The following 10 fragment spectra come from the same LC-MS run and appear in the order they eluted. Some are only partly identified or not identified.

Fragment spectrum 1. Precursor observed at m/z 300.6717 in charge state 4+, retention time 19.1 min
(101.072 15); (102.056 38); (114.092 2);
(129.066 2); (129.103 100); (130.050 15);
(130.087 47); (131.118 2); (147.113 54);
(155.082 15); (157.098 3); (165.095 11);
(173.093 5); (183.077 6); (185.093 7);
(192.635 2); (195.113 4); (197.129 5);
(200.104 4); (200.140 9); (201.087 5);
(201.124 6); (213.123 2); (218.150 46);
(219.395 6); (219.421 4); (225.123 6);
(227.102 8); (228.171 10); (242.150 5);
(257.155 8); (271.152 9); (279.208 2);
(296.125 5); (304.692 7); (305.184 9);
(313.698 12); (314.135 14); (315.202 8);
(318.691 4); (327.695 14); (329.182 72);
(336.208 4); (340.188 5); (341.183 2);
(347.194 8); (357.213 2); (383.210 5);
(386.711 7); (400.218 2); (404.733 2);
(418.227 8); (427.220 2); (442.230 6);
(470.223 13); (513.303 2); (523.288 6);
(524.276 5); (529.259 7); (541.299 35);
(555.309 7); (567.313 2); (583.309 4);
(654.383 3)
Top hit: VKSPELQAEAK
Match confidence: 0.99
Mods: none
Bonds covered: 8 of 10
Precursor neutral mass: 1198.658 Da
Fragment matches:
101.072: imm(Q)
102.056: imm(E)
129.103: y1-H2O
130.087: y1-NH3
147.113: y1
157.098: int. SP-CO
165.095: y3-H2O++
173.093: int. AE-CO
183.077: int. AE-H2O
185.093: int. SP
200.104: int. QA
200.140: y2-H2O
201.087: int. AE
201.124: y2-NH3
218.150: y2
227.102: int. PE
228.171: b2
242.150: int. LQ
271.152: b5++
296.125: int. SPE-H2O
314.135: int. SPE
315.202: b3
318.691: b6-H2O++
327.695: b6++
329.182: y3-H2O
340.188: int. PEL
347.194: y3
383.210: b7-NH3++
400.218: y4-H2O
418.227: y4
427.220: int. SPEL
442.230: int. KSPE
513.303: a5
523.288: b5-H2O
524.276: b5-NH3
529.259: y5-NH3
541.299: b5
654.383: b6

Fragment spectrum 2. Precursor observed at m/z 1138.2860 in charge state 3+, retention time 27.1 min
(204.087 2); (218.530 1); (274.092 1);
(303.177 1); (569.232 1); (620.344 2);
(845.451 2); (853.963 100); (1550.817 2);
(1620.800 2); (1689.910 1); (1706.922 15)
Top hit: NLRHPKLIQLYAVC(cam)TLEDPIYIITELMR
Match confidence: 0.60
Precursor neutral mass: 3411.836 Da
Fragment matches:
845.451: b14-NH3++
853.963: b14++
1689.910: b14-NH3
1706.922: b14

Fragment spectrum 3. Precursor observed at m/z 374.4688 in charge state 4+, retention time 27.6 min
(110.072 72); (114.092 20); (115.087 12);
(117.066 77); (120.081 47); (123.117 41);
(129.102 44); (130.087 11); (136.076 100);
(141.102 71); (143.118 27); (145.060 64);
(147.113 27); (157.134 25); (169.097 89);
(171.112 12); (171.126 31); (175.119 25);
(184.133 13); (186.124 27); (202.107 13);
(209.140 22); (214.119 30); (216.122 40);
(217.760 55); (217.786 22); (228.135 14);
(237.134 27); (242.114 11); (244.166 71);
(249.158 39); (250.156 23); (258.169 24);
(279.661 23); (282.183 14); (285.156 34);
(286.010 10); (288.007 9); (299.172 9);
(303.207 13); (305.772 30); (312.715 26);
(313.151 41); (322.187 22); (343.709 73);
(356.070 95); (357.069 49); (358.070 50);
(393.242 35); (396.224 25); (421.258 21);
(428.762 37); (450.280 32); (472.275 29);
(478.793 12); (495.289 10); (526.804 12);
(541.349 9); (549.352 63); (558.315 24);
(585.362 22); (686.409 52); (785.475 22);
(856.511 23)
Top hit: GSPAINVAVHVFRK
Match confidence: 0.99
Mods: none
Bonds covered: 9 of 13
Precursor neutral mass: 1493.846 Da
Fragment matches:
110.072: imm(H)
117.066: a2
120.081: imm(F)
129.102: y1-H2O
130.087: y1-NH3
145.060: b2
147.113: y1
214.119: a3
242.114: b3
282.183: int. PAI
285.156: a4
299.172: int. AIN
313.151: b4
343.709: y5++
393.242: y6++
396.224: int. PAIN
428.762: y7++
450.280: y3
495.289: int. PAINV
526.804: y9-NH3++
549.352: y4
686.409: y5
785.475: y6
856.511: y7

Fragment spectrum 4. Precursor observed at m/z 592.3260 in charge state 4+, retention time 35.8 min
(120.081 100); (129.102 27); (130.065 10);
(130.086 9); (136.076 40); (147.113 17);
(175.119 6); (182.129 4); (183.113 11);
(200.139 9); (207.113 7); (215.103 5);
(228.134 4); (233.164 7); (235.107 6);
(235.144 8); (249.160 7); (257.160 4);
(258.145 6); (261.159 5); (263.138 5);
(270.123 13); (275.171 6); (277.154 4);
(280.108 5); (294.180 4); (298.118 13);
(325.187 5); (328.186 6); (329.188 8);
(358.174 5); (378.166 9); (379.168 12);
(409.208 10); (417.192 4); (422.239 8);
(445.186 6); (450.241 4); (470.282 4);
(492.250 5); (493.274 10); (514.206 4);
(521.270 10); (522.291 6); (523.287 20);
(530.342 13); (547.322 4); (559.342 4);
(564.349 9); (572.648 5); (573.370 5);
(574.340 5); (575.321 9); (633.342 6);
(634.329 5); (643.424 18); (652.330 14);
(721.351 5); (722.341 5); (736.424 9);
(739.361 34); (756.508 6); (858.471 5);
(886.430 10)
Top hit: QVFLYPEKDEPTYILNIKR
Match confidence: 0.90
Mods: none
Bonds covered: 7 of 18
Precursor neutral mass: 2365.275 Da
Fragment matches:
120.081: imm(F)
136.076: imm(Y)
175.119: y1
200.139: a2
228.134: b2
257.160: y4-NH3++
358.174: b3-NH3
470.282: b4-H2O
530.342: y4
559.342: y9++
572.648: y14+++
633.342: b5-H2O
634.329: b5-NH3
643.424: y5
736.424: y12-H2O++
756.508: y6
858.471: y14++

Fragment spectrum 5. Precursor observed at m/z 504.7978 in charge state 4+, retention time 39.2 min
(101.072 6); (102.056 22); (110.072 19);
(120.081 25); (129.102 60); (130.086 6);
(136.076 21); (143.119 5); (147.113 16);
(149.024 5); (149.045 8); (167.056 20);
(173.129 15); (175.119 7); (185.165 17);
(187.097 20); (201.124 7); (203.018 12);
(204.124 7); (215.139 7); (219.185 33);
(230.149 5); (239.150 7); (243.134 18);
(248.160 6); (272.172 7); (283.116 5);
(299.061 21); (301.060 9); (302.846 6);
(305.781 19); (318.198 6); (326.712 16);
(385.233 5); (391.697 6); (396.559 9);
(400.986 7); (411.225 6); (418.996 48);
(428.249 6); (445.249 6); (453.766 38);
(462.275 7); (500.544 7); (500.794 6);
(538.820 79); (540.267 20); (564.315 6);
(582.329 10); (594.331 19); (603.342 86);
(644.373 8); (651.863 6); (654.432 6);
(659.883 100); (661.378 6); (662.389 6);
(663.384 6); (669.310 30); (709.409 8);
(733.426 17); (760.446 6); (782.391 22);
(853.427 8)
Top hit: QKLQTVLEAVHDLLRPR
Match confidence: 0.99
Mods: none
Bonds covered: 9 of 16
Precursor neutral mass: 2015.162 Da
Fragment matches:
101.072: a1
102.056: imm(E)
110.072: imm(H)
120.081: b2-H2O++
173.129: int. TV-CO
175.119: y1
201.124: int. TV
215.139: int. LE-CO
239.150: b2-H2O
243.134: int. LE
272.172: y2
302.846: y7+++
385.233: y6++
445.249: y7-NH3++
453.766: y7++
500.544: parent-NH3++++
500.794: parent-NH3++++ isotope
538.820: y9++
582.329: b15+++
594.331: y10-H2O++
603.342: y10++
654.432: y5
659.883: y11++
709.409: y12++

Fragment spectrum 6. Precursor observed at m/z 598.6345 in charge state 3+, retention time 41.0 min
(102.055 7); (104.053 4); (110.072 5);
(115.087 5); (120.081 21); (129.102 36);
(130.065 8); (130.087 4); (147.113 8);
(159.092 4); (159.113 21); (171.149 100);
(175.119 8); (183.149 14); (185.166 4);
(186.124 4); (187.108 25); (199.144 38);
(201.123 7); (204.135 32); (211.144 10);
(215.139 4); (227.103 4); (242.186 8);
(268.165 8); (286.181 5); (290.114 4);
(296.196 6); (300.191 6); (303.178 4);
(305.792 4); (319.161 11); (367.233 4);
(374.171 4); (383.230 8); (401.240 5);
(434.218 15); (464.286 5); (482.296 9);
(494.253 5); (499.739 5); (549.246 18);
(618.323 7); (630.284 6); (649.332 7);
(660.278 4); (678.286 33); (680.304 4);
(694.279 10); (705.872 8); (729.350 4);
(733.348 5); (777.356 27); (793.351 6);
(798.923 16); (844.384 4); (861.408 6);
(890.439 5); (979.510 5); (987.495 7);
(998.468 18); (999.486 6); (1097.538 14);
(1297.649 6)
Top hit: LKSW(ox)FEPLVEDMQR
Match confidence: 0.99
Mods: oxidation on W4
Bonds covered: 10 of 13
Precursor neutral mass: 1792.882 Da
Fragment matches:
102.055: imm(E)
104.053: imm(M)
120.081: imm(F)
159.092: imm(W)
175.119: y1
242.186: b2
303.178: y2
374.171: int. FEP
434.218: y3
494.253: y8++
549.246: y4
660.278: y5-H2O
678.286: y5
733.348: y11++
777.356: y6
890.439: y7
987.495: y8

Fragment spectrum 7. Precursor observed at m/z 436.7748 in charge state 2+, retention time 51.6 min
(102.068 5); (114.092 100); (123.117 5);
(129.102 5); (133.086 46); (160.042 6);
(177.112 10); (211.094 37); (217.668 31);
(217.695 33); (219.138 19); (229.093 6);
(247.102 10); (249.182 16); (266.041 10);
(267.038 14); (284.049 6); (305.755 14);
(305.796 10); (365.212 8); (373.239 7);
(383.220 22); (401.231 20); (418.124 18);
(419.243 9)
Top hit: unidentified
Precursor neutral mass: 871.535 Da

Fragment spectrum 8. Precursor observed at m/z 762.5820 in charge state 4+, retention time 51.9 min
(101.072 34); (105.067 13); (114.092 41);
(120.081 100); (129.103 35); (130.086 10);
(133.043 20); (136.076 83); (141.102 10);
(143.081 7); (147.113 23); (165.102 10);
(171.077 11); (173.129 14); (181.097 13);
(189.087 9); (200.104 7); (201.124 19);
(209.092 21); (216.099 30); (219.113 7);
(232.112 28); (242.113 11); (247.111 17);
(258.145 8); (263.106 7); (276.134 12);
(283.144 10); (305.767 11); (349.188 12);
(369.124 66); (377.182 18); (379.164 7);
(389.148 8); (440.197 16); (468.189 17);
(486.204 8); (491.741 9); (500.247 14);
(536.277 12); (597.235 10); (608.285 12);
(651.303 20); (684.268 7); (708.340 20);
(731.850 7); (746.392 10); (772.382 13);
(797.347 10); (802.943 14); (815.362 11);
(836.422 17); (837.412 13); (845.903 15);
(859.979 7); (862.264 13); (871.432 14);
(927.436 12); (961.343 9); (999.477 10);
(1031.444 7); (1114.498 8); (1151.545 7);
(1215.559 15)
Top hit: no peptide assigned
Precursor neutral mass: 3046.299 Da

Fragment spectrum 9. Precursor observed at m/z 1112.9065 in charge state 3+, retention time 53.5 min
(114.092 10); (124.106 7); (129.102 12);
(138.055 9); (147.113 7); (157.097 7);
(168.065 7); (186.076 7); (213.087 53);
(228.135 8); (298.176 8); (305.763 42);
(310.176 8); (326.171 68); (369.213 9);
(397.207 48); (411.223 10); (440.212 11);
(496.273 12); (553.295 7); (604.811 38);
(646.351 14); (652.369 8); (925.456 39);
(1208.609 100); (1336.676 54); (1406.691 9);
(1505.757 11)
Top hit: FGSALAVLDFNVDGVPDLAVGAPSVGSEQLTYK
Match confidence: 0.90
Mods: none
Bonds covered: 10 of 32
Precursor neutral mass: 3335.698 Da
Fragment matches:
129.102: y1-H2O
147.113: y1
157.097: int. GV
213.087: int. PD
228.135: int. AVG
310.176: y2
326.171: int. PDL
397.207: int. PDLA
411.223: y3
496.273: int. PDLAV
553.295: int. PDLAVG
604.811: y11++
646.351: b7
652.369: y5
925.456: y8
1208.609: y11
1336.676: y13
1406.691: b14
1505.757: b15

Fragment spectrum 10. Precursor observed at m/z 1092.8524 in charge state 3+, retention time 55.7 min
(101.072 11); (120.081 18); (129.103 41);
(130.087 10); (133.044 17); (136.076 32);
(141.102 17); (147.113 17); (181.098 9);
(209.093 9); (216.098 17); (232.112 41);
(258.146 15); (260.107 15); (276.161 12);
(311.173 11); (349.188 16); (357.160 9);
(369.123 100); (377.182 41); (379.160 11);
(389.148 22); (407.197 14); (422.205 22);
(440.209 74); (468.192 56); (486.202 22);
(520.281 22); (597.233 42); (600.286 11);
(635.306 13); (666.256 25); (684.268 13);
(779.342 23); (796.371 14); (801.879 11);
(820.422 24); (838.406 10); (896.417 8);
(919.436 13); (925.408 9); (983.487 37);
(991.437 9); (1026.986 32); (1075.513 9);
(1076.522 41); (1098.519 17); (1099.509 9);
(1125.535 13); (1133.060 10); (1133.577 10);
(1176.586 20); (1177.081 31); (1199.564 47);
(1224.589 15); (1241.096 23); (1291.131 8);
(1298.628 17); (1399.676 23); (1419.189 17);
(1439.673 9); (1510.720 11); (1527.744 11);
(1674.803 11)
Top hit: (pyro)-QAKEPC(cam)VESLVSQYFQTVTDYGKDLMEK
Match confidence: 0.99
Mods: cyclisation to pyroglutamate on the N-terminus and carbamidomethylation on C6
Bonds covered: 21 of 27
Precursor neutral mass: 3275.535 Da
Fragment matches:
101.072: imm(Q)
120.081: imm(F)
129.103: y1-H2O
130.087: y1-NH3
133.044: imm(C(cam))
136.076: imm(Y)
147.113: y1
216.098: int. SQ
232.112: int. C(cam)V-CO
258.146: y2-H2O
260.107: int. C(cam)V
276.161: y2
311.173: b3
349.188: int. YGK
357.160: int. PC(cam)V
377.182: int. FQT
379.160: int. SQY
389.148: int. C(cam)VE
407.197: y3
422.205: b4-H2O
440.209: b4
486.202: int. EPC(cam)V
520.281: y4
600.286: y10++
635.306: y5
779.342: b7-NH3
796.371: b7
801.879: b14++
820.422: y7
919.436: y15++
925.408: b8
983.487: y8
1026.986: y17++
1076.522: y18++
1098.519: y9
1125.535: b10
1133.060: y19++
1176.586: y20++
1177.081: y20++ isotope
1199.564: y10
1224.589: b11
1241.096: y21++
1298.628: y11
1399.676: y12
1419.189: y24++
1439.673: b13
1510.720: y13-NH3
1527.744: y13
1674.803: y14

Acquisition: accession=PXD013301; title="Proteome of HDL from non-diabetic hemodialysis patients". Species of origin: Homo sapiens. Sample conditions: material: HDL from plasma; clinical group: healthy control (potential kidney donor). Digestion protease: trypsin. For these measurements the instrument was Q Exactive.